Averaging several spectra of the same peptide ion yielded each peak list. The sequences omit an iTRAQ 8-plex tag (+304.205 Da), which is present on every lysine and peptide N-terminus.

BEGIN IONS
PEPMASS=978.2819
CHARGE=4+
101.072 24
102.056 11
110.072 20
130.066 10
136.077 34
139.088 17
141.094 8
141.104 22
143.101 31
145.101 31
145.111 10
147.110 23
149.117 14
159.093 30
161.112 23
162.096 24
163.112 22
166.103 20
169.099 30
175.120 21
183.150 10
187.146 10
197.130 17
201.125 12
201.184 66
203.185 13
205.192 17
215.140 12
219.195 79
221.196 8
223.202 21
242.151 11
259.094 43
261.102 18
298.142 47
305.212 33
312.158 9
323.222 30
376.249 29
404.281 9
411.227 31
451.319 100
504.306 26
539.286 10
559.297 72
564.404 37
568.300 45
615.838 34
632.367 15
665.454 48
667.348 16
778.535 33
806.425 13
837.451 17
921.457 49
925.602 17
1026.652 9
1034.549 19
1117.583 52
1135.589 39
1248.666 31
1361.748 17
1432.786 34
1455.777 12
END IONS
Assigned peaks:
- 451.319: y1 +K
- 564.404: y2 +L
- 665.454: y3 +T
- 778.535: y4 +L
- 925.602: y5 +F
- 1026.652: y6 +T
- 1455.777: y10
- 376.249: b1 +A
- 504.306: b2 +Q
- 632.367: b3 +Q
- 806.425: b5 +SS
- 921.457: b6 +D
- 1034.549: b7 +I
- 1135.589: b8 +T
- 1248.666: b9 +L
- 1361.748: b10 +L
- 1432.786: b11 +A
- 1117.583: b8-H2O
- 298.142: int PAE
- 411.227: int PAEL
- 539.286: int PAELQ
- 667.348: int PAELQQ
- 101.072: imm Q
- 102.056: imm E
- 159.093: imm W
- 305.212: whole tag
Match: AQQSSDITLLAPAELQQVAWGENETFLTLK
Probability: 99%
PTMs: only the fixed ones
Chemical formula: C161[13C]14H281N43[15N]2O55
Monoisotopic mass: 3909.0985 Da
Backbone bonds with an ion: 17 of 29
Stretches of unproven order: P12-W20, G21-E24

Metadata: The sample was sourced from Escherichia coli. Fragmentation method: HCD.